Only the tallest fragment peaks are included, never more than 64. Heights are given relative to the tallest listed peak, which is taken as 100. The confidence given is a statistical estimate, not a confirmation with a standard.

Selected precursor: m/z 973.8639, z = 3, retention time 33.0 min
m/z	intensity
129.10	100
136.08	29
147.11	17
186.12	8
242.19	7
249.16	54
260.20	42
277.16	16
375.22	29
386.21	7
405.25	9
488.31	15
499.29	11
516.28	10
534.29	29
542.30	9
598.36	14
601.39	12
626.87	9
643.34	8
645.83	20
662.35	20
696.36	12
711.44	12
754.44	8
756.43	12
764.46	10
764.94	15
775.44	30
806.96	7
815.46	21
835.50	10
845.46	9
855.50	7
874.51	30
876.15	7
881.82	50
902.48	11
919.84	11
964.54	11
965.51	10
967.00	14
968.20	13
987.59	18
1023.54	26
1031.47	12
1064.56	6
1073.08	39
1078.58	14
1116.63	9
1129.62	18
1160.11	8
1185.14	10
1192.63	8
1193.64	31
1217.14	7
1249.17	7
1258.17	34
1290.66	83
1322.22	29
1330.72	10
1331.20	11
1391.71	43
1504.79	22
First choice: YIKEQIVIENGKITPNDEAYLIDLK [near certain]
PTMs: none
Chemical formula: C133H215N31O42
Precursor error: +2.0 ppm
Explained intensity: 88%
Organism: Cellulophaga lytica
Precursor neutral mass: 2918.570 Da
Order not fixed by the main ion series: Y1-I2, G11-K12, P15-D17
Explained peaks:
129.10 → y1-H2O
1290.66 → y11
249.16 → a2
881.82 → y23 3+
1391.71 → y12
260.20 → y2
1073.08 → y19 2+
1258.17 → y22 2+
1193.64 → y21 2+
775.44 → b6
874.51 → b7
136.08 → immonium Y
534.29 → b4
375.22 → y3
1322.22 → y23 2+
1023.54 → y18 2+
1504.79 → y13
815.46 → b14 2+
645.83 → y11 2+
662.35 → b5
1129.62 → y20 2+
987.59 → b8
147.11 → y1
277.16 → b2
764.94 → b13 2+
488.31 → y4
1078.58 → b19 2+
967.00 → y17 2+
968.20 → precursor-NH3 3+
601.39 → y5
756.43 → b13-NH3 2+
696.36 → y12 2+
499.29 → internal IKEQ
964.54 → y8
902.48 → y16 2+
516.28 → b4-H2O
835.50 → y7
764.46 → y6
1185.14 → y21-NH3 2+
405.25 → b3
1116.63 → b9
845.46 → y15 2+
186.12 → internal GK
1160.11 → b20 2+
806.96 → b14-NH3 2+
242.19 → y2-H2O
1249.17 → y22-H2O 2+
386.21 → internal KEQ
1064.56 → y19-NH3 2+

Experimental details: The study covers Cellulophaga lytica and Pseudosulfitobacter pseudonitzschiae. Experimental condition: material: cells from agar colonies; medium: RMAR agar (1.2% agar). Protease: trypsin. Spectra were acquired by HCD fragmentation; the instrument was Orbitrap Exploris 480.